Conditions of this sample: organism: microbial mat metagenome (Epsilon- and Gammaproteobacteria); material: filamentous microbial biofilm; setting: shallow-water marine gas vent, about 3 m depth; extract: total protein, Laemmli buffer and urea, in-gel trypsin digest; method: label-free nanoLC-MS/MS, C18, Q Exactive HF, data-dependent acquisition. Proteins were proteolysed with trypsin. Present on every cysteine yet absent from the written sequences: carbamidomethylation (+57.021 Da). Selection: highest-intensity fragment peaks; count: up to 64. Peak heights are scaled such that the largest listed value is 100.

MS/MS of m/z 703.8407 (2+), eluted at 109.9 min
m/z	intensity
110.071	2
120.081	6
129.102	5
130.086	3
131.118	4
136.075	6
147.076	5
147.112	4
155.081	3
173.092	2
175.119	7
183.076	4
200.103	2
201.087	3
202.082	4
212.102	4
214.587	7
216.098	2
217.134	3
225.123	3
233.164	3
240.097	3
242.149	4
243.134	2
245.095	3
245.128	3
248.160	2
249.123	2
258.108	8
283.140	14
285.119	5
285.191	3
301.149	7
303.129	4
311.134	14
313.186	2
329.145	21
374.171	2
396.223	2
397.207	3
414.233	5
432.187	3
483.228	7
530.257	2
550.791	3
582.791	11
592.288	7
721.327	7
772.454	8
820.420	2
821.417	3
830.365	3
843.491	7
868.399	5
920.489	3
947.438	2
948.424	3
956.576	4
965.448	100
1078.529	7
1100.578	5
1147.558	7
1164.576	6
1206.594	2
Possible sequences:
- EAGAIPFETMANR (99%)
Formula: C60H95N17O20S; Calculated mass: 1405.6660 Da; Precursor mass error: +0.6 ppm; Backbone bonds with an ion: 8 of 12; Neutral mass: 1405.667 Da; Order not fixed by the main ion series: E1-A2, T9-N12
Ion assignments:
* 120.08 = Imm-F
* 173.09 = a2
* 175.12 = y1
* 183.08 = b2-H2O
* 200.10 = internal AGA
* 201.09 = b2
* 217.13 = internal PF-CO
* 240.10 = b3-H2O
* 242.15 = internal GAI
* 245.13 = internal PF
* 258.11 = b3
* 301.15 = a4
* 311.13 = b4-H2O
* 313.19 = internal AGAI
* 329.15 = b4
* 374.17 = internal PFE
* 483.23 = y8++
* 592.29 = y5
* 721.33 = y6
* 868.40 = y7
* 947.44 = y8-H2O
* 948.42 = y8-NH3
* 965.45 = y8
* 1078.53 = y9
* 1206.59 = y11